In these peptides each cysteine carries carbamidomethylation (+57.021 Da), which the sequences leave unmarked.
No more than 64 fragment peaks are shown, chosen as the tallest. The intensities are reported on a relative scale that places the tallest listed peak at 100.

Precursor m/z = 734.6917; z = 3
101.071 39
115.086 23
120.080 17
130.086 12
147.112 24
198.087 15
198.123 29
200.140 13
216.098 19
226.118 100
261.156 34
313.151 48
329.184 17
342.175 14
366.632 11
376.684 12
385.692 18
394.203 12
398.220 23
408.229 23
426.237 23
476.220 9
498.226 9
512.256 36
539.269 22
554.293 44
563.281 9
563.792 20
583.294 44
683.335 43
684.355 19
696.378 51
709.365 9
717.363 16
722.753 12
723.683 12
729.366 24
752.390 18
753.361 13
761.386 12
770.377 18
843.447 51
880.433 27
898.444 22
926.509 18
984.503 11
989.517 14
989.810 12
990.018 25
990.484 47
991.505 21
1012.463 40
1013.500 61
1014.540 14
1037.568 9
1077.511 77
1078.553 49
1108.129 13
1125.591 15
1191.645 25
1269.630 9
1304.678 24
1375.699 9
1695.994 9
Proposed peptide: PQSIQESQNLSM[+15.9949]FLANHNK [firm]
Molecular formula: C93H148N28O32S | Mass error: -0.1 ppm | Taxon: Homo sapiens | Observed mass: 2201.053 Da | Residues the ladder does not order: P1-Q2, Q8-N9
Fragment annotation:
101.071 39 imm. Q
115.086 23 ?
120.080 17 imm. F
130.086 12 y1-NH3
147.112 24 y1
198.087 15 int. QS-H2O
198.123 29 a2
200.140 13 ?
216.098 19 int. QS
226.118 100 b2
261.156 34 y2
313.151 48 b3
329.184 17 int. QSI
342.175 14 ?
366.632 11 ?
376.684 12 ?
385.692 18 ?
394.203 12 ?
398.220 23 y3
408.229 23 b4-H2O
426.237 23 b4
476.220 9 ?
498.226 9 ?
512.256 36 y4
539.269 22 y9(2+)
554.293 44 b5
563.281 9 ?
563.792 20 ?
583.294 44 y5
683.335 43 b6
684.355 19 ?
696.378 51 y6
709.365 9 ?
717.363 16 ?
722.753 12 ?
723.683 12 ?
729.366 24 ?
752.390 18 ?
753.361 13 ?
761.386 12 ?
770.377 18 b7
843.447 51 y7
880.433 27 ?
898.444 22 ?
926.509 18 ?
984.503 11 ?
989.517 14 ?
989.810 12 ?
990.018 25 ?
990.484 47 y8
991.505 21 ?
1012.463 40 b9
1013.500 61 ?
1014.540 14 ?
1037.568 9 ?
1077.511 77 y9
1078.553 49 ?
1108.129 13 ?
1125.591 15 ?
1191.645 25 ?
1269.630 9 ?
1304.678 24 ?
1375.699 9 ?
1695.994 9 ?

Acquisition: Source species: Homo sapiens. Fragment ions were generated by HCD.